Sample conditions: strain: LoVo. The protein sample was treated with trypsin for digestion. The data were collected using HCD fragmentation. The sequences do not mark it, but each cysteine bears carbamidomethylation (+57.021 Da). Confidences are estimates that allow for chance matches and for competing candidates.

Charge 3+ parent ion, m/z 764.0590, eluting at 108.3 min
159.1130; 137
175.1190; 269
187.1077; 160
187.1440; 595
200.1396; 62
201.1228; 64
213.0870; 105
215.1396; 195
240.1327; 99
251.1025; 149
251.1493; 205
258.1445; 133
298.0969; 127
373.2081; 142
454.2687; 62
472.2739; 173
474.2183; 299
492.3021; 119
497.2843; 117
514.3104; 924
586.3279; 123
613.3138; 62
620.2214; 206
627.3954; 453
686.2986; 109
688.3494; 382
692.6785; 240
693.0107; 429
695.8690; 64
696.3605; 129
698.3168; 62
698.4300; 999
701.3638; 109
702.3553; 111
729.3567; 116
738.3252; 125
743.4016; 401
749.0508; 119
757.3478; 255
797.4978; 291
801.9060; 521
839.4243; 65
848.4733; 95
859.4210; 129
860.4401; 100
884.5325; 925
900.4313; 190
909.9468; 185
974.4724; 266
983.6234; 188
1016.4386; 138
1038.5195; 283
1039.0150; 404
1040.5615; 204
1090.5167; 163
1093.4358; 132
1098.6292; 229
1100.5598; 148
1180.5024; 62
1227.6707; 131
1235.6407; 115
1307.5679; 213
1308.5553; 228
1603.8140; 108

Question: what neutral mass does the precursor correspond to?
2289.155 Da, calculated as (m/z − 1.00728) × 3.

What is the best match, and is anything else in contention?
TIKETDPDYEDVSVALPNKR (99%)

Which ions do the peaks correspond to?
internal VS-CO 159.1130, y1+ 175.1190, internal VS 187.1077, a2+ 187.1440, internal DP 213.0870, b2+ 215.1396, internal KE-H2O 240.1327, internal KE 258.1445, b4-H2O+ 454.2687, b4+ 472.2739, internal KETD 474.2183, y9++ 492.3021, y4-NH3+ 497.2843, y4+ 514.3104, internal PDYED 620.2214, y5+ 627.3954, b6+ 688.3494, y18+++ 692.6785, y18+++ isotope 693.0107, y12++ 695.8690, y6+ 698.4300, b13-H2O++ 738.3252, y7+ 797.4978, y14++ 801.9060, y15++ 859.4210, y8+ 884.5325, b8+ 900.4313, y16++ 909.9468, y17++ 974.4724, y18++ 1038.5195, y18++ isotope 1039.0150, y10+ 1098.6292, y11+ 1227.6707, b11+ 1307.5679